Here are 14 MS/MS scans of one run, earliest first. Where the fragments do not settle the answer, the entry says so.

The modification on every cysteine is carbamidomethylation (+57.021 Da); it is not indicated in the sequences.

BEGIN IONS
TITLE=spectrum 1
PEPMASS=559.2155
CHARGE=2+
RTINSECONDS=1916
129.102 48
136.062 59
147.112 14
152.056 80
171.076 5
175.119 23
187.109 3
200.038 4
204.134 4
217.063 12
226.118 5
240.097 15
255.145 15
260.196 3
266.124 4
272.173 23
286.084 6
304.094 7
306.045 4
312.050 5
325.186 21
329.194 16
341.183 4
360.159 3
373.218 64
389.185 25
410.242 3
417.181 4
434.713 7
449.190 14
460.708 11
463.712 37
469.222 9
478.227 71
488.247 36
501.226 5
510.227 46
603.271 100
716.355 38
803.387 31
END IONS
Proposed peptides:
- S(ph)M(ox)SIDDTPR [secure]
Chemical formula: C40H69N12O21PS; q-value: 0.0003
Fragment matches: 175.119 y1, 217.063 b2-H3PO4, 255.145 y2-NH3, 272.173 y2, 304.094 b3-H3PO4, 373.218 y3, 417.181 b4-H3PO4, 488.247 y4, 510.227 parent-H3PO4²⁺, 603.271 y5, 716.355 y6, 803.387 y7

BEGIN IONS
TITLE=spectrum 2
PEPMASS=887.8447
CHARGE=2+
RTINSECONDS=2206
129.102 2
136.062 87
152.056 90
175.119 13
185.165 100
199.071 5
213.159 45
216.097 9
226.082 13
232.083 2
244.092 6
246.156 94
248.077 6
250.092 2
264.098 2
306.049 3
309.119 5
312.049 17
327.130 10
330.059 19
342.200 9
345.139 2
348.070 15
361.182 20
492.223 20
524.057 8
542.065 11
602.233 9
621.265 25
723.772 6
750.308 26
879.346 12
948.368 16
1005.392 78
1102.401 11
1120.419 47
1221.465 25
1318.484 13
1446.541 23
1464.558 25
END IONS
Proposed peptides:
- VIENTDGS(ph)EEEMDAR [secure]
Chemical formula: C66H108N19O34PS
Fragment matches: 175.119 y1, 185.165 a2, 213.159 b2, 216.097 int(NT), 226.082 int(EN-H2O), 244.092 int(EN), 246.156 y2, 327.130 int(ENT-H2O), 342.200 b3, 345.139 int(ENT), 361.182 y3, 492.223 y4, 621.265 y5, 750.308 y6, 879.346 y7, 948.368 y8-H3PO4, 1005.392 y9-H3PO4, 1120.419 y10-H3PO4, 1221.465 y11-H3PO4, 1464.558 y13-H3PO4

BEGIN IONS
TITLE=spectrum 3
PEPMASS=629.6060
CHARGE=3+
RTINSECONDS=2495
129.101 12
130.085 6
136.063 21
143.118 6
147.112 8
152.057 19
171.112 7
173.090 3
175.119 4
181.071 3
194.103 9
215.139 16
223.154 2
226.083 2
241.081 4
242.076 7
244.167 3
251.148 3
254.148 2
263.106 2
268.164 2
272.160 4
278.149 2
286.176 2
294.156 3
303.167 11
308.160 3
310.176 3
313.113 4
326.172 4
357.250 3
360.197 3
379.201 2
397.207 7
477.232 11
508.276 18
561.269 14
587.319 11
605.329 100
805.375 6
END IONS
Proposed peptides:
- VATLNS(ph)EEENDPPTYK [probable]
Chemical formula: C77H120N19O34P; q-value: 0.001
Fragment matches: 129.101 y1-H2O, 130.085 y1-NH3, 143.118 a2, 147.112 y1, 171.112 b2, 173.090 int(AT), 215.139 int(TL), 244.167 a3, 254.148 b3-H2O, 268.164 int(ATL-H2O), 272.160 b3, 286.176 int(ATL), 303.167 y5²⁺, 310.176 y2, 508.276 y4, 587.319 y5-H2O, 605.329 y5

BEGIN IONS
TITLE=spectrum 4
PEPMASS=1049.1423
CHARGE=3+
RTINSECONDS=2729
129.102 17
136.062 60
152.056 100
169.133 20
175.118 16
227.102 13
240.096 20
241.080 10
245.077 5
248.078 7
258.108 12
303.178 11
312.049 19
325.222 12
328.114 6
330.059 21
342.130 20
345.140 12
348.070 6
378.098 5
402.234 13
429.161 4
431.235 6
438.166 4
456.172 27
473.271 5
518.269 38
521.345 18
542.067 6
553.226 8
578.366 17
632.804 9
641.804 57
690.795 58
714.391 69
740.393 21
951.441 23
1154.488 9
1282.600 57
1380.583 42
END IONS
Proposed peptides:
- QSEQPVKPVGPVM(ox)DDAAPEDSAS(ph)PVSQQR [favoured]
- QSEQPVKPVGPVM(ox)DDAAPEDS(ph)ASPVSQQR [outside chance]
Positional isomers that this scan does not fully resolve.
Fragment matches (first sequence): 175.118 y1, 227.102 int(PE), 240.096 int(EQ-H2O), 245.077 int(ED), 258.108 int(EQ), 303.178 y2, 325.222 int(PVK), 328.114 b3-NH3, 342.130 int(PED), 345.140 b3, 378.098 int(M(ox)DD), 429.161 int(PEDS), 431.235 y3, 456.172 b4-NH3, 518.269 y4, 521.345 int(PVKPV), 553.226 b5-NH3, 578.366 int(PVKPVG), 641.804 y12-H3PO4²⁺, 690.795 y12²⁺, 714.391 y6, 1154.488 y10, 1282.600 y12-H3PO4, 1380.583 y12

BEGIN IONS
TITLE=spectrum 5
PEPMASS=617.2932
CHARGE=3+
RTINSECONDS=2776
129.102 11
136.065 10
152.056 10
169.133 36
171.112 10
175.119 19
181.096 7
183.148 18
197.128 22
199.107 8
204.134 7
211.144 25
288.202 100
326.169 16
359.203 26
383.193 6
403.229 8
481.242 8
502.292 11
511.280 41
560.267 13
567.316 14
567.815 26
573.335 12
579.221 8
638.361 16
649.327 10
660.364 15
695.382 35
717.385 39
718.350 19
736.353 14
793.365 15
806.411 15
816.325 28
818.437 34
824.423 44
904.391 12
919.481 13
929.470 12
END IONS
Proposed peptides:
- LPS(ph)GSGPASPTTGSAVDIR [uncertain]
- LPSGS(ph)GPASPTTGSAVDIR [uncertain]
- LPSGSGPAS(ph)PTTGSAVDIR [outside chance]
Positional isomers that this scan does not fully resolve.
Fragment matches (first sequence): 171.112 int(AV), 175.119 y1, 181.096 int(PT-H2O), 183.148 a2, 199.107 int(PT), 211.144 b2, 288.202 y2, 359.203 y7²⁺, 403.229 y3, 481.242 b6-H3PO4, 502.292 y4, 573.335 y5, 579.221 b6, 649.327 b8-H3PO4, 660.364 y6, 717.385 y7, 736.353 b9-H3PO4, 816.325 b9-H2O, 818.437 y8, 919.481 y9

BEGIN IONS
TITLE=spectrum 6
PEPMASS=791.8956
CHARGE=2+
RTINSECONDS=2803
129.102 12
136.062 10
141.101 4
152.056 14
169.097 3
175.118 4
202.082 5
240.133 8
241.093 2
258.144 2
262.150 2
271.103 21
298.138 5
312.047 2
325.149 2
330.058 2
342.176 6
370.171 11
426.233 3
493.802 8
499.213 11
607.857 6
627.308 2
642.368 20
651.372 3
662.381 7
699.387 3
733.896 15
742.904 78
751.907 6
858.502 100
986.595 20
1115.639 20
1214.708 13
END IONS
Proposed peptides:
- SNS(ph)VEKPVSSLLSR [secure]
Chemical formula: C63H112N19O26P; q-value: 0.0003
Fragment matches: 175.118 y1, 202.082 b2, 240.133 int(EK-H2O), 258.144 int(EK), 262.150 y2, 271.103 b3-H3PO4, 370.171 b4-H3PO4, 493.802 y9²⁺, 499.213 b5-H3PO4, 607.857 y11²⁺, 627.308 b6-H3PO4, 642.368 y12-H3PO4²⁺, 662.381 y6, 699.387 y13-H3PO4²⁺, 742.904 parent-H3PO4²⁺, 858.502 y8, 986.595 y9, 1115.639 y10, 1214.708 y11

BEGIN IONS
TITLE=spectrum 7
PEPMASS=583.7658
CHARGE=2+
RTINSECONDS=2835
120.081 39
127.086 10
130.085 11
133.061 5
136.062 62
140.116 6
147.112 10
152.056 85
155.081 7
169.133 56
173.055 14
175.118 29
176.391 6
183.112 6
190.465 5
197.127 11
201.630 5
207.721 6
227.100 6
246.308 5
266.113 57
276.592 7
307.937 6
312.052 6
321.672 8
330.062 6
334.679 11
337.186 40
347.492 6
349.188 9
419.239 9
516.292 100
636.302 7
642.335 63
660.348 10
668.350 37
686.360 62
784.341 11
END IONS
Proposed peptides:
- EGPVTS(ph)PPFR [favoured]
- EGPVT(ph)SPPFR [outside chance]
Positional isomers that this scan does not fully resolve.
Fragment matches (first sequence): 120.081 imm. F, 175.118 y1, 266.113 b3-H2O, 419.239 y3, 516.292 y4, 686.360 y6-H3PO4, 784.341 y6

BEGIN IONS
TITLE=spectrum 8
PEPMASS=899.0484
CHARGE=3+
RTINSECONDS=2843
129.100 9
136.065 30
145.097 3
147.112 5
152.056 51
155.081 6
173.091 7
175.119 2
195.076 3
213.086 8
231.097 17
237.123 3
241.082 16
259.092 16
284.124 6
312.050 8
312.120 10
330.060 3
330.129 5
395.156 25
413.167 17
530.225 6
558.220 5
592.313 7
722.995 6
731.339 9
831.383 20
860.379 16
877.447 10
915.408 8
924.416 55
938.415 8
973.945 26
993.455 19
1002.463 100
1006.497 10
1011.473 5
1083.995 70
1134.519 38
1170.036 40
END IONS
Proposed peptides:
- EEATYGVWAERDS(ph)DEERPSFGGK [secure]
Chemical formula: C112H164N31O45P
Fragment matches: 145.097 int(AT-CO), 147.112 y1, 155.081 int(AT-H2O), 173.091 int(AT), 231.097 a2, 241.082 b2-H2O, 259.092 b2, 312.120 b3-H2O, 330.129 b3, 413.167 b4-H2O, 592.313 y6, 731.339 y13-H3PO4²⁺, 831.383 y15-H3PO4²⁺, 877.447 y8, 924.416 y16-H3PO4²⁺, 973.945 y17-H3PO4²⁺, 1002.463 y18-H3PO4²⁺, 1006.497 y9, 1083.995 y19-H3PO4²⁺, 1134.519 y20-H3PO4²⁺, 1170.036 y21-H3PO4²⁺

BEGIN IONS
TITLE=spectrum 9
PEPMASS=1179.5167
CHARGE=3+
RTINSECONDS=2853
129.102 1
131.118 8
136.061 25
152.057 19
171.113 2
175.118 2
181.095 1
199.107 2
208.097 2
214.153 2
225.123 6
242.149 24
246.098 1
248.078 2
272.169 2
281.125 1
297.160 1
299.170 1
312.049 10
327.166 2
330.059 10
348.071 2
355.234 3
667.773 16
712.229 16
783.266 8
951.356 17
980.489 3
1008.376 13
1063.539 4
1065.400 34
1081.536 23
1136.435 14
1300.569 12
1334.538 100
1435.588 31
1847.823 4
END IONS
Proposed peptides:
- LQLGTS(ph)QEGQGQTGSHGELLTPTAGGPAAGCCCR [uncertain]
- LQLGT(ph)SQEGQGQTGSHGELLTPTAGGPAAGCCCR [outside chance]
Positional isomers that this scan does not fully resolve.
Fragment matches (first sequence): 171.113 int(LG), 175.118 y1, 181.095 int(TP-H2O), 199.107 int(TP), 214.153 a2, 225.123 b2-NH3, 242.149 b2, 299.170 int(QLG), 327.166 int(PTAG), 355.234 b3, 667.773 y13²⁺, 712.229 y5, 783.266 y6, 951.356 y8, 1008.376 y9, 1065.400 y10, 1136.435 y11, 1300.569 y26²⁺, 1334.538 y13, 1435.588 y14, 1847.823 y18

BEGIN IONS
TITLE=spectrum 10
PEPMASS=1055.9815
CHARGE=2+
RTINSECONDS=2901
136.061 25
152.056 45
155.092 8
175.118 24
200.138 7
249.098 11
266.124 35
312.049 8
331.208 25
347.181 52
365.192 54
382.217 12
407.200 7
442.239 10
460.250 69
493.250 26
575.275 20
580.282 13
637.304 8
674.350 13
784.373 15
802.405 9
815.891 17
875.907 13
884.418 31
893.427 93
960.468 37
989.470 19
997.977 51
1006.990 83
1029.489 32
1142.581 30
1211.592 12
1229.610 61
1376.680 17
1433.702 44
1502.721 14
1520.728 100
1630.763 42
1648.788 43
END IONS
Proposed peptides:
- NLHQSGFSLS(ph)GTQVDEGVR [secure]
Chemical formula: C85H136N27O34P
Fragment matches: 175.118 y1, 200.138 a2, 266.124 int(HQ), 331.208 y3, 347.181 b3-H2O, 365.192 b3, 442.239 y4-H2O, 460.250 y4, 493.250 b4, 575.275 y5, 580.282 b5, 637.304 b6, 674.350 y6, 784.373 b7, 802.405 y7, 893.427 y17-H3PO4²⁺, 960.468 y9, 1006.990 parent-H3PO4²⁺, 1029.489 y10-H3PO4, 1142.581 y11-H3PO4, 1229.610 y12-H3PO4, 1376.680 y13-H3PO4, 1433.702 y14-H3PO4, 1520.728 y15-H3PO4, 1648.788 y16-H3PO4

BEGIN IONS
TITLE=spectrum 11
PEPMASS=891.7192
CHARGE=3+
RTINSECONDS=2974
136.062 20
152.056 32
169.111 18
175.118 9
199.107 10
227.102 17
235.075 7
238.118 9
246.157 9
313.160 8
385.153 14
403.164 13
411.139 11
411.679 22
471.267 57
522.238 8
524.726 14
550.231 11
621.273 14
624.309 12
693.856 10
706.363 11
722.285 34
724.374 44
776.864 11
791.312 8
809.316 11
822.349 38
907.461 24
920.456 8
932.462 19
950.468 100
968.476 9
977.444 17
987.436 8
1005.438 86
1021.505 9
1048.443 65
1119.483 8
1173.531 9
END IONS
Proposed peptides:
- SRS(ph)PVDSPVPASM(ox)FAPEPSS(ph)PGAAR [favoured]
- SRS(ph)PVDSPVPASM(ox)FAPEPS(ph)SPGAAR [outside chance]
- S(ph)RSPVDSPVPASM(ox)FAPEPSS(ph)PGAAR [outside chance]
Positional isomers that this scan does not fully resolve.
Fragment matches (first sequence): 175.118 y1, 199.107 int(PE-CO), 227.102 int(PE), 235.075 int(SM(ox)), 246.157 y2, 313.160 b3-H3PO4, 403.164 y8-NH3²⁺, 411.139 b3, 411.679 y8²⁺, 471.267 y5, 524.726 y10²⁺, 550.231 int(PASM(ox)F), 621.273 int(PASM(ox)FA), 624.309 b6-H3PO4, 722.285 b6, 724.374 y8-H3PO4, 791.312 b7-H2O, 809.316 b7, 822.349 y8, 907.461 b9-H3PO4, 950.468 y10-H3PO4, 977.444 a9, 987.436 b9-H2O, 1005.438 b9, 1021.505 y11-H3PO4, 1048.443 y10, 1119.483 y11, 1173.531 b11

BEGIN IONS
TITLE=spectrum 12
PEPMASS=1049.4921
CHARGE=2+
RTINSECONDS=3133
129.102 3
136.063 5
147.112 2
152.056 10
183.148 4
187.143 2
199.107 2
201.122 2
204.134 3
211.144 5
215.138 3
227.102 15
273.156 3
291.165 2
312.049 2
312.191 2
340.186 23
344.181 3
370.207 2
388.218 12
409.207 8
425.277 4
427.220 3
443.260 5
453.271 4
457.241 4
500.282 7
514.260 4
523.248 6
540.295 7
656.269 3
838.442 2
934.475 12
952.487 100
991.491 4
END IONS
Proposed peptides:
- IPEISIQDM(ox)TAQVTS(ph)PSGK [secure]
Chemical formula: C85H145N22O35PS
Fragment matches: 129.102 y1-H2O, 147.112 y1, 183.148 a2, 204.134 y2, 211.144 b2, 273.156 y3-H2O, 291.165 y3, 312.191 a3, 340.186 b3, 370.207 y4-H2O, 388.218 y4, 425.277 a4, 427.220 int(PEIS), 453.271 b4, 457.241 y5-H3PO4, 656.269 y6

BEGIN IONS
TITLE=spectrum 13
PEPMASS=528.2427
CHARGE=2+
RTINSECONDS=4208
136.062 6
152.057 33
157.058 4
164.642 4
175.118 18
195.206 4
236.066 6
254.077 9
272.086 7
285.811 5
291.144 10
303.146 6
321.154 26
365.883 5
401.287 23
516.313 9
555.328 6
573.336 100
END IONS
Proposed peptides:
- SS(ph)LDGDIIR [uncertain]
- S(ph)SLDGDIIR [outside chance]
Positional isomers that this scan does not fully resolve.
Fragment matches (first sequence): 157.058 b2-H3PO4, 175.118 y1, 401.287 y3, 516.313 y4, 555.328 y5-H2O, 573.336 y5

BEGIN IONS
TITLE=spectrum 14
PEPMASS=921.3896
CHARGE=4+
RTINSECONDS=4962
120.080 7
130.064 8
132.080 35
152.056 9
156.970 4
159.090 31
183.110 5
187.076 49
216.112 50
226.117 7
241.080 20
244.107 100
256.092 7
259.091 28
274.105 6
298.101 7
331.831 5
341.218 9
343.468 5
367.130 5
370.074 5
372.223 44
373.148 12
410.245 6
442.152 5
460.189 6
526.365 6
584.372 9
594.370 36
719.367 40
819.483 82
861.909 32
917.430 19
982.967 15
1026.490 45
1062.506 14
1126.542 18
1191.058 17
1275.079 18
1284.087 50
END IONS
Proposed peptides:
- GWEESGEGWGEEEASLETS(ph)DHEGSHAPQPRPPK [uncertain]
- GWEESGEGWGEEEASLET(ph)SDHEGSHAPQPRPPK [outside chance]
- GWEESGEGWGEEEASLETSDHEGS(ph)HAPQPRPPK [outside chance]
Positional isomers that this scan does not fully resolve.
Fragment matches (first sequence): 159.090 imm. W, 216.112 a2, 226.117 int(PQ), 241.080 int(EE-H2O), 244.107 b2, 259.091 int(EE), 341.218 y3, 373.148 b3, 410.245 y7²⁺, 594.370 y5, 719.367 y13²⁺, 819.483 y7, 861.909 y16-H3PO4²⁺, 982.967 y18-H3PO4²⁺, 1026.490 y19-H3PO4²⁺, 1126.542 y21-H3PO4²⁺, 1191.058 y22-H3PO4²⁺, 1284.087 y24-H3PO4²⁺

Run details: This sample is of Mus musculus origin. The study asks how doxorubicin-induced reprogramming of tumour endothelial cells alters angiocrine signalling and promotes chemoresistance in the MMTV-PyMT mouse breast cancer model. For phosphoproteomics, MMTV-PyMT tumour-derived cancer cells were primed with conditioned media from tumour endothelial cells treated with vehicle or doxorubicin, then treated with vehicle (PBS) or doxorubicin for 45 minutes or 2 days. Cells lysed in 8 M urea, reduced, alkylated, trypsin-bead digested, C18 desalted; phosphopeptides enriched with TiO2; label-free LC-MS/MS on Q Exactive, Mascot search, Pescal quantification. The sample: strain: MMTV-PyMT tumour-derived cancer cells; material: cultured tumour epithelial cells; time: 2 days; extract: phosphopeptides (TiO2 enrichment). enzyme=trypsin. The data come from Q Exactive.